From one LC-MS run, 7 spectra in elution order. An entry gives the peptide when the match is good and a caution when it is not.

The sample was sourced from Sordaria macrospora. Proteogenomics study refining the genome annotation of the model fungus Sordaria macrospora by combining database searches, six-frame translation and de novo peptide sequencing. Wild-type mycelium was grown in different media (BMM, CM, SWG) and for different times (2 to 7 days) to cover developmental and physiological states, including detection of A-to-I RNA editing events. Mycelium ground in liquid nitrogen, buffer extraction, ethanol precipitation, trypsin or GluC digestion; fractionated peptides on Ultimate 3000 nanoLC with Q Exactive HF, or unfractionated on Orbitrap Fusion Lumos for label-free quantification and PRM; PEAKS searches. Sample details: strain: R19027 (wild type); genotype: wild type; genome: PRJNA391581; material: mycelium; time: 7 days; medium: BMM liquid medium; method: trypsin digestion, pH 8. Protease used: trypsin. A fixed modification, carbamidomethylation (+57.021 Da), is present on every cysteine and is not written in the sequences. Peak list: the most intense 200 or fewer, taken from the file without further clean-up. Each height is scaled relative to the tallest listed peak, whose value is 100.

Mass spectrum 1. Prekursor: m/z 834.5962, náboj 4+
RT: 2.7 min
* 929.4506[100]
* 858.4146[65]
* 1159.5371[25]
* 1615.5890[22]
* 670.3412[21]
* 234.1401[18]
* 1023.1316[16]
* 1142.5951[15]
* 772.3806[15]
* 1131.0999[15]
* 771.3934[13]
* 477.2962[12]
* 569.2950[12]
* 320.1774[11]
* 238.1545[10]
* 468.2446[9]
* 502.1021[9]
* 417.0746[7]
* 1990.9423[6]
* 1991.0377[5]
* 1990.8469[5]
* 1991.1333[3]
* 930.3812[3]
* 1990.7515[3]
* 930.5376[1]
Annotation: no ion series assigned
Matches: none found

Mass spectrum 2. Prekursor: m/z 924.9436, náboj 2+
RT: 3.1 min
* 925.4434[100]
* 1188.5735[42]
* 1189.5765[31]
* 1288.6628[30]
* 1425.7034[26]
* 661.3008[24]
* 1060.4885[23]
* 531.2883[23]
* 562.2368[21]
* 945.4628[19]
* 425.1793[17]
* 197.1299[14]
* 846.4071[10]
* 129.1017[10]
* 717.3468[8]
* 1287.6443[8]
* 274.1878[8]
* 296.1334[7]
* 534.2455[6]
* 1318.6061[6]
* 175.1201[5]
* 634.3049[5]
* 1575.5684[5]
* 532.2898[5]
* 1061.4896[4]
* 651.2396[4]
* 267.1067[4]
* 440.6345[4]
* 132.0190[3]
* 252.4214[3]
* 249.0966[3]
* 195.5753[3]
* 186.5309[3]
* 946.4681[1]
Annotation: no ion series assigned
Matches: unassigned

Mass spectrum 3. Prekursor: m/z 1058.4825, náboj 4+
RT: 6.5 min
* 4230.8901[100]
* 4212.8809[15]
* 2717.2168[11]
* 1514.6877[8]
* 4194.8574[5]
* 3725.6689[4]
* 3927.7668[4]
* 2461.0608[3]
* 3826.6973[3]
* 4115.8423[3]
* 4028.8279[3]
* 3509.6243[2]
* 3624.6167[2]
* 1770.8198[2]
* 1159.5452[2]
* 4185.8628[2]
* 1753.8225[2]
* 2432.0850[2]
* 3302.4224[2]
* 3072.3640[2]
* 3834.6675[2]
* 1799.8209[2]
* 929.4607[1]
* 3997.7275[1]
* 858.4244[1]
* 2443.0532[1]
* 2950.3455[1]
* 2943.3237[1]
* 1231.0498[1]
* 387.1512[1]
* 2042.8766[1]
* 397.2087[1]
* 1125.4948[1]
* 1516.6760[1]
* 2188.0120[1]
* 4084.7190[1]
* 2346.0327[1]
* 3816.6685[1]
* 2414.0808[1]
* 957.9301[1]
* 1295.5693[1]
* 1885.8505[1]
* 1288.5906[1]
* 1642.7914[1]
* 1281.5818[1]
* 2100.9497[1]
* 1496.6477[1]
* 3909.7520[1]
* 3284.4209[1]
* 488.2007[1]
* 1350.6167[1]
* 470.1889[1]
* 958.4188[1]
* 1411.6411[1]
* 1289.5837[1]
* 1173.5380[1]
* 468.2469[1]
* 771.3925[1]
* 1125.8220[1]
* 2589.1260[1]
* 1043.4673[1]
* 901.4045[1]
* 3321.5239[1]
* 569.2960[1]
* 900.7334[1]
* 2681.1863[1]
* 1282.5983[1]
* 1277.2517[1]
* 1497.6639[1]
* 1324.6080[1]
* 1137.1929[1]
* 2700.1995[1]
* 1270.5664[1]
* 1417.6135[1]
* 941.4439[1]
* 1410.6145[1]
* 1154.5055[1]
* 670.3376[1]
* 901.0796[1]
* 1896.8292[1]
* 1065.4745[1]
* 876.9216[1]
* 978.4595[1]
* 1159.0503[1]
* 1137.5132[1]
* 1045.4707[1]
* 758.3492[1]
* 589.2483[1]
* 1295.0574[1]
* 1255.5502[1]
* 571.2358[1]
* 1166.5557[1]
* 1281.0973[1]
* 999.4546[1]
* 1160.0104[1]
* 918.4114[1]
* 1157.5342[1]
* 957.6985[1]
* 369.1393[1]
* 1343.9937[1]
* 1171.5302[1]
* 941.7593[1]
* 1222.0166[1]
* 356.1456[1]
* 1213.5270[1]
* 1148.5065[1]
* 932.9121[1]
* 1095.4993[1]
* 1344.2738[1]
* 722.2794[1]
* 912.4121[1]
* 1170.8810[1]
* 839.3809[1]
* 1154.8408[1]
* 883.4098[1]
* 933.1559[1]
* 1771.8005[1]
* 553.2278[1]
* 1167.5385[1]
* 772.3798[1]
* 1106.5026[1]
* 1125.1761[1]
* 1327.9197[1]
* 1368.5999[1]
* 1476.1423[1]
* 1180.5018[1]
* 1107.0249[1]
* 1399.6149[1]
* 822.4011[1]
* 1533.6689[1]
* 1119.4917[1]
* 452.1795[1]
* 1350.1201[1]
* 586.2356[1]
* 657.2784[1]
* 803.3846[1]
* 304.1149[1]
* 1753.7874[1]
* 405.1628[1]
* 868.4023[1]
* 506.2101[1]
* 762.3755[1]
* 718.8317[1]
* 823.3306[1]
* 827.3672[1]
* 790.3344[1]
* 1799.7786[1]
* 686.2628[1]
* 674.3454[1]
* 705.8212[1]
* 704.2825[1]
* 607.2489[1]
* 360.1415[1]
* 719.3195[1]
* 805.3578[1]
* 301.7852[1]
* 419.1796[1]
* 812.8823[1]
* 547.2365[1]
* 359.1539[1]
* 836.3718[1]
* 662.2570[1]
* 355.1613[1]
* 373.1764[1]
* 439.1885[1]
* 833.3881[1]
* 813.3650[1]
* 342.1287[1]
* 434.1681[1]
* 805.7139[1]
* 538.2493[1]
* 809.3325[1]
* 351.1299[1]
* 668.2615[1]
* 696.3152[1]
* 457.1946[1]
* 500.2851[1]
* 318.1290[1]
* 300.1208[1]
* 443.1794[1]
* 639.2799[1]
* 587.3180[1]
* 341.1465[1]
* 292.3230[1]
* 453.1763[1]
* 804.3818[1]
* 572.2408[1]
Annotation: no ion series assigned
Matches: no peptide assigned

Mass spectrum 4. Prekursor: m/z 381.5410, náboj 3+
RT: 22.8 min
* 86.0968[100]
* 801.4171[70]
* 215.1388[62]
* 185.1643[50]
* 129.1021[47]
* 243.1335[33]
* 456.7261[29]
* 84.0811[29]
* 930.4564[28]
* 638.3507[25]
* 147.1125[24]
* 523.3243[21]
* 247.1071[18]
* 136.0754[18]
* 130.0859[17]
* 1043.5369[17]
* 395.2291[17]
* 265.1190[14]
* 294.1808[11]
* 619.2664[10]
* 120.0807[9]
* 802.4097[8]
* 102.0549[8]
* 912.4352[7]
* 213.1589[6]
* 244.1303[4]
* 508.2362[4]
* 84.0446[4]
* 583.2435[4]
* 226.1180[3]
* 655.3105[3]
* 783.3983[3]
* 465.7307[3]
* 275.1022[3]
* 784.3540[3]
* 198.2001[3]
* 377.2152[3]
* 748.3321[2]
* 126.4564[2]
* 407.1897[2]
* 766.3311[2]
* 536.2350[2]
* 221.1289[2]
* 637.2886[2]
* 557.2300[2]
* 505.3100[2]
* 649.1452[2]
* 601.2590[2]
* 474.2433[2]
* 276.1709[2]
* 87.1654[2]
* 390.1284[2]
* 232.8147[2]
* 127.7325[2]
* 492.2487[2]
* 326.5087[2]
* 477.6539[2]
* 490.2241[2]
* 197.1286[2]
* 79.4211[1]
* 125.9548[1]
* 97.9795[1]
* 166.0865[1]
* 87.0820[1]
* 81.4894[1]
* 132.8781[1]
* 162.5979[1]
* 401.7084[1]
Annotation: no ion series assigned
Matches: unassigned

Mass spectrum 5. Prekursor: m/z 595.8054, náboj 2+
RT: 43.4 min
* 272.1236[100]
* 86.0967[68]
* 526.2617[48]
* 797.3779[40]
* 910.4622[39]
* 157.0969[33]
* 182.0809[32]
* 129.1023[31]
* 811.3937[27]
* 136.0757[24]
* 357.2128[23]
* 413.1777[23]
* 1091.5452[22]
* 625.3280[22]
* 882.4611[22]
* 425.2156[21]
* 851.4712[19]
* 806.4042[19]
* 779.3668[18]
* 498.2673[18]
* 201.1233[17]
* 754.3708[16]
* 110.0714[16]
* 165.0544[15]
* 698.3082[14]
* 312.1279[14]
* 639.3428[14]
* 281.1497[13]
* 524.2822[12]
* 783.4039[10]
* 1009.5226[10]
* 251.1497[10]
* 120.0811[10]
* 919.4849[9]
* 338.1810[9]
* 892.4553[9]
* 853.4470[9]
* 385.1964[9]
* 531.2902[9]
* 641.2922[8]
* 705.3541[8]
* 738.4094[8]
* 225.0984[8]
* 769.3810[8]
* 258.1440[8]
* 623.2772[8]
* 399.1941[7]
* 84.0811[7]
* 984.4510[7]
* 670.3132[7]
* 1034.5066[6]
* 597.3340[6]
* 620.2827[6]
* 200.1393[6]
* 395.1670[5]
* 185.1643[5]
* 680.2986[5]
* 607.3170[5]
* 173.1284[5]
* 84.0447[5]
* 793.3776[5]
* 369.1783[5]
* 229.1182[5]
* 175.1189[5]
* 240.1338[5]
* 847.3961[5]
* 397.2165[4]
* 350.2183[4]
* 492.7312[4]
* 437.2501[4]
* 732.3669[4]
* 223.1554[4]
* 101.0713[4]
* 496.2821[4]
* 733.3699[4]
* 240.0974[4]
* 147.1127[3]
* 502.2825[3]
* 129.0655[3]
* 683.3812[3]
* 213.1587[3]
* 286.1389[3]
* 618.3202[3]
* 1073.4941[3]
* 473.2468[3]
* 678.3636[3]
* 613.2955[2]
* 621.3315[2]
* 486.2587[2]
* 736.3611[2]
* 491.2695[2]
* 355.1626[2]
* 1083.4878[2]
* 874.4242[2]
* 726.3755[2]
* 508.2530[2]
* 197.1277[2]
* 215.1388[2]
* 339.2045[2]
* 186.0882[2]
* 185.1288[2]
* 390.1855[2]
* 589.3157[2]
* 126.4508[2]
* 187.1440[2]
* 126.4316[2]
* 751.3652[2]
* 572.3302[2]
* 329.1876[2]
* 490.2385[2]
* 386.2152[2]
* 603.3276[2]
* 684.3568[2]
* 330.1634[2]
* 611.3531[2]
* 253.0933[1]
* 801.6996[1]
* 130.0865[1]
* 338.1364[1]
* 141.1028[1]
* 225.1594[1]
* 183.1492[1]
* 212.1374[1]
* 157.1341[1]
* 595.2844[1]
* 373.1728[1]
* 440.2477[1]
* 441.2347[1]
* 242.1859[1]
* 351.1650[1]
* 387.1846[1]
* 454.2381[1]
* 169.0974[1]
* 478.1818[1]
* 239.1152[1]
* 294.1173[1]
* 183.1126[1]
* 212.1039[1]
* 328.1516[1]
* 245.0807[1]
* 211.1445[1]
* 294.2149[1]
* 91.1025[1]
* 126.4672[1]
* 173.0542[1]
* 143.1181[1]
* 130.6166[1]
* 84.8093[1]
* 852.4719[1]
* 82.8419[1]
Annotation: no ion series assigned
Matches: no confident match

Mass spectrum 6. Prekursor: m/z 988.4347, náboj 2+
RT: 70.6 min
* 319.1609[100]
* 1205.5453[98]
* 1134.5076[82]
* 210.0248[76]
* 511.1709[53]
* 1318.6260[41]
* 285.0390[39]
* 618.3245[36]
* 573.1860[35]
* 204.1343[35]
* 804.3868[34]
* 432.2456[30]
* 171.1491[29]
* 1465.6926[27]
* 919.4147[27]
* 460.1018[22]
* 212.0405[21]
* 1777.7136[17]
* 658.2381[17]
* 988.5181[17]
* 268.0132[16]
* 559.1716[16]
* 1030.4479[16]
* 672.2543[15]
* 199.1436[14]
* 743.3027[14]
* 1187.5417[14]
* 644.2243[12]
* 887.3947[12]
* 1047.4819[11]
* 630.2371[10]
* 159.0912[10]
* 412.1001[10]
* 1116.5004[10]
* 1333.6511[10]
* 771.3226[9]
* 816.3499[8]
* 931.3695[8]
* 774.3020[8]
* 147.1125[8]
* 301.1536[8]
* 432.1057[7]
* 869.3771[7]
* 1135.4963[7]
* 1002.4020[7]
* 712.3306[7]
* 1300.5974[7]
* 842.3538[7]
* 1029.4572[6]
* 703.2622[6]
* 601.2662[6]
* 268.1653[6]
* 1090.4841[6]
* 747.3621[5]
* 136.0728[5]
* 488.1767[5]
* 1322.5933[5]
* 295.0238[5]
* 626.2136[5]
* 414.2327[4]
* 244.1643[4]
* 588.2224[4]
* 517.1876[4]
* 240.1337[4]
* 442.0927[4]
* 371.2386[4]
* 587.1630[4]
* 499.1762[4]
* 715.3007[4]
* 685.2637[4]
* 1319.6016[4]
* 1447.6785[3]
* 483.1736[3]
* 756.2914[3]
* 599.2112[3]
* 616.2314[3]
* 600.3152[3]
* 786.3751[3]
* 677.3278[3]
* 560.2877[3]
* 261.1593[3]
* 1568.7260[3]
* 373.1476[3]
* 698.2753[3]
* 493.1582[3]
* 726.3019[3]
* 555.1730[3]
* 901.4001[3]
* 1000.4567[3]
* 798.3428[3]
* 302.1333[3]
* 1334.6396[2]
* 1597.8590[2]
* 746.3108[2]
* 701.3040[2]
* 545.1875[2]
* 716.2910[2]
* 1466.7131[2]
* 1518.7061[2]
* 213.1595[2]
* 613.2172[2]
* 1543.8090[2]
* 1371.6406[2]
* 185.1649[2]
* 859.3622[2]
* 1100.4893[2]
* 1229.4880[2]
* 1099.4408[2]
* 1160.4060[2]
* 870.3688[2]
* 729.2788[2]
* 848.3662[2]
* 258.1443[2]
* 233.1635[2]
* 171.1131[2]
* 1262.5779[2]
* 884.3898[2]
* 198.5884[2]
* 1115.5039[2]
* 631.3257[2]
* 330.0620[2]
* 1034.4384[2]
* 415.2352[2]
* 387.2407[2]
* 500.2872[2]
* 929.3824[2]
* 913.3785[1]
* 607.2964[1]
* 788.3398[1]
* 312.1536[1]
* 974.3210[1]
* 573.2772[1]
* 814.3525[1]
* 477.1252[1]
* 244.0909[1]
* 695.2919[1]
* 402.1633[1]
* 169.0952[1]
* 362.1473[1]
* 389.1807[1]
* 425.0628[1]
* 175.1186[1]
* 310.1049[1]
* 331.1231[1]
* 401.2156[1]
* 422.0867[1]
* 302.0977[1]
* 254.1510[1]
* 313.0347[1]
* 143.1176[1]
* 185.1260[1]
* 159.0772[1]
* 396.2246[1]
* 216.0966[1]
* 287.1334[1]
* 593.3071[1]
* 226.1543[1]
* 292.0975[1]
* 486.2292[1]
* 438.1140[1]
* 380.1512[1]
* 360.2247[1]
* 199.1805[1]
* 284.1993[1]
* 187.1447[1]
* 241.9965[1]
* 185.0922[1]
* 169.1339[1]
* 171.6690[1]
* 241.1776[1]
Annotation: no ion series assigned
Matches: unknown

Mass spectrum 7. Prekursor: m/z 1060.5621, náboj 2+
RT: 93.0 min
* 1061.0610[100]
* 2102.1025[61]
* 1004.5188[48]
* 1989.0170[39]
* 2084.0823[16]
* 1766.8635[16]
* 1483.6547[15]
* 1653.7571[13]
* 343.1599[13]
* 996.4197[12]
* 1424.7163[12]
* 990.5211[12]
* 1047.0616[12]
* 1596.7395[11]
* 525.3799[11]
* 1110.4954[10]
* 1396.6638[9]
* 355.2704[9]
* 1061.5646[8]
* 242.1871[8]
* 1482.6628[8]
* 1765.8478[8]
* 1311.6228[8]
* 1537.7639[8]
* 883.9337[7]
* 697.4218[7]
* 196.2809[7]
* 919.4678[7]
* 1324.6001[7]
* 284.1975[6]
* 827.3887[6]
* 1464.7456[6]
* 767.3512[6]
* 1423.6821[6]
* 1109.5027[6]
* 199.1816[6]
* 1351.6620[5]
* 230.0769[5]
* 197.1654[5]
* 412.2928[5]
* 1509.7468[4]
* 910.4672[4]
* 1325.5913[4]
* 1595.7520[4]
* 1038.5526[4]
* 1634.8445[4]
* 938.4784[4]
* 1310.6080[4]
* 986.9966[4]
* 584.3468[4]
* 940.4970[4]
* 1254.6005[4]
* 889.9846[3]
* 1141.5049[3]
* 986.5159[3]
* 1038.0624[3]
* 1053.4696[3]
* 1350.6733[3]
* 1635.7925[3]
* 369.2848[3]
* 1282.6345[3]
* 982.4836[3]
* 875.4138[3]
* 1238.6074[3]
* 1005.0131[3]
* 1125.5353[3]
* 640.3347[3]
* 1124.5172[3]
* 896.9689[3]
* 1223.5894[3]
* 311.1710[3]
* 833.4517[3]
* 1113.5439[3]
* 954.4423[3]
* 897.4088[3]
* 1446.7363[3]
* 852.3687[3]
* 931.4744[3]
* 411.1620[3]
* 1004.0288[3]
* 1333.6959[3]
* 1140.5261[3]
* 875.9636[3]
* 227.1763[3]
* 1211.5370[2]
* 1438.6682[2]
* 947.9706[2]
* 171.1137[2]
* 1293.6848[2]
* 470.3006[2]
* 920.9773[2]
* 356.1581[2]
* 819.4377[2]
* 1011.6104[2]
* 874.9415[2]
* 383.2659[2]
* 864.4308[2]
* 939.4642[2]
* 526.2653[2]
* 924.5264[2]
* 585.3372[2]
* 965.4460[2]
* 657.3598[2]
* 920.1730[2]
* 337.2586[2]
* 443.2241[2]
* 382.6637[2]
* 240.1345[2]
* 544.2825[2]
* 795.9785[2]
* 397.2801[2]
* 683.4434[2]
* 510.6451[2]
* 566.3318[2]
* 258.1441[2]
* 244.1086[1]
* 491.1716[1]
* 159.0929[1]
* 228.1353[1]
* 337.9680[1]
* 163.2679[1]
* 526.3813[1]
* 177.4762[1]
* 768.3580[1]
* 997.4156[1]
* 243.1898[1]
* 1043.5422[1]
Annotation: no ion series assigned
Matches: unassigned